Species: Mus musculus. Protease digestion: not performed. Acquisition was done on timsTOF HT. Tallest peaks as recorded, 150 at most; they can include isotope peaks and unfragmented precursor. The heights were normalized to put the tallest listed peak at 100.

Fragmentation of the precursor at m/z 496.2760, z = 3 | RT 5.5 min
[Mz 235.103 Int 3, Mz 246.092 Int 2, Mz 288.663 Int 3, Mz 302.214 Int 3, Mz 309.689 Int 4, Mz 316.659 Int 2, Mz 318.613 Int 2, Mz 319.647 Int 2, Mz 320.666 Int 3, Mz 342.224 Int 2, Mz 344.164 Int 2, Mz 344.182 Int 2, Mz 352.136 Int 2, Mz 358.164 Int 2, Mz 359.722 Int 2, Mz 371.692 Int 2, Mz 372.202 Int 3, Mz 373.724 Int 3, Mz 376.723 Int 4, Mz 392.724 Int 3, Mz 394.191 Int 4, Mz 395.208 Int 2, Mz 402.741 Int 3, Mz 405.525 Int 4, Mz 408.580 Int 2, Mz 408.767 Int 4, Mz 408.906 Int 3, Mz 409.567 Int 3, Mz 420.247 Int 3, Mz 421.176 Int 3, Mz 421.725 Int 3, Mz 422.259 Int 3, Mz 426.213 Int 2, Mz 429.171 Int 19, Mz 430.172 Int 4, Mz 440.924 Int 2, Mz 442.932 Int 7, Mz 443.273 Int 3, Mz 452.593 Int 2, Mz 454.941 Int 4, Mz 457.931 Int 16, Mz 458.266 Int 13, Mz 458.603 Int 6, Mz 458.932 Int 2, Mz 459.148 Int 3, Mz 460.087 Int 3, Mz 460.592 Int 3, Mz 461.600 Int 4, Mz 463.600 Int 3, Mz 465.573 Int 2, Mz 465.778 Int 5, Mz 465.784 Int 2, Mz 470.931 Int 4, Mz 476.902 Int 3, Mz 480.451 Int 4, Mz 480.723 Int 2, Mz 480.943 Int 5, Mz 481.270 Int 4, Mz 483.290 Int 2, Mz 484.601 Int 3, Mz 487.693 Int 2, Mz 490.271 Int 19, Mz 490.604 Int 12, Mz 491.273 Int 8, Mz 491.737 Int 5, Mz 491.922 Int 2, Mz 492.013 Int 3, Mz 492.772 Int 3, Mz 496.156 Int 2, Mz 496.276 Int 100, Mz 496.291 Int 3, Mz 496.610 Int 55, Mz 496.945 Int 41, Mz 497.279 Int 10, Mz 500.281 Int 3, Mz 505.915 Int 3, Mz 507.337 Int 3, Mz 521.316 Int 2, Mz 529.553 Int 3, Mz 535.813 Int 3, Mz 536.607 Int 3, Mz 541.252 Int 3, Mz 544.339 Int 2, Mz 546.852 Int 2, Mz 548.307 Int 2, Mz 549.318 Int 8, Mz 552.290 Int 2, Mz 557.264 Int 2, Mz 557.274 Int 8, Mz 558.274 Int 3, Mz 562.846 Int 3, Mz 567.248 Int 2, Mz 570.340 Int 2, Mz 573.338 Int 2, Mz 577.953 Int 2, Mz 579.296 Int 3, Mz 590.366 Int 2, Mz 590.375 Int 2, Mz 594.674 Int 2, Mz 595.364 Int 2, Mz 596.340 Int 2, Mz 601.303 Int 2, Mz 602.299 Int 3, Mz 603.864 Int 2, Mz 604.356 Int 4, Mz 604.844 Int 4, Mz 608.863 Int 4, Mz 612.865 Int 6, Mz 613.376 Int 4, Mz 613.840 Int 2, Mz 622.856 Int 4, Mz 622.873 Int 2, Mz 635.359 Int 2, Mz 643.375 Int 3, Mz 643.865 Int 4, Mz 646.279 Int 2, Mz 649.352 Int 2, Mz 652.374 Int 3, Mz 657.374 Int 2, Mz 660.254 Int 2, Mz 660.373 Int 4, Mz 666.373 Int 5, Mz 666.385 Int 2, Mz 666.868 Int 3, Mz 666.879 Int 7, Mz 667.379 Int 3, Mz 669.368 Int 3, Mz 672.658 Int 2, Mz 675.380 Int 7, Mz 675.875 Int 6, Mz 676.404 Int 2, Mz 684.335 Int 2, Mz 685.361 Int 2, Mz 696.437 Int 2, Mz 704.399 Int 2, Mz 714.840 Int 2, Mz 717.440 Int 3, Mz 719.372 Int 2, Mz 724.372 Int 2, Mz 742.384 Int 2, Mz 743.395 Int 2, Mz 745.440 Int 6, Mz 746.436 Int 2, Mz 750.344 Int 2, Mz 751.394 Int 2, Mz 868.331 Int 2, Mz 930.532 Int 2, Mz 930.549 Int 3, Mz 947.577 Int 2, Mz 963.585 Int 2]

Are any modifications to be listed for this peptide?
The answer is no.

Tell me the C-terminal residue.
It is histidine (H).

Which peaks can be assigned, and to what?
prec^3 = 496.276; prec^3 M+1 = 496.610; prec^3 M+2 = 496.945; prec-18^3 = 490.271; y4 = 429.171; y12^3 = 457.931; y12^3 M+1 = 458.266; prec-18^3 M+1 = 490.604; prec^3 M+3 = 497.279; b12^2 M+1 = 666.879; y11^2 = 612.865; y12^3 M+2 = 458.603; b6 = 745.440; b8^2 = 465.778; b12^2 = 666.373; b11^2 = 622.856; y4 M+1 = 430.172; a6 = 717.440; a2 = 235.103; b8 = 930.549; b12^2 M+2 = 667.379; b7-18^2 = 392.724; y11^3 = 408.906; y5 = 557.264; y6 = 685.361; b12-18^2 = 657.374; y7^2 = 371.692; b9-17^2 = 521.316; y7 = 742.384; y7-18 = 724.372

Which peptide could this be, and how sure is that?
DFKRVVGKKGESH
Posterior probability: 99%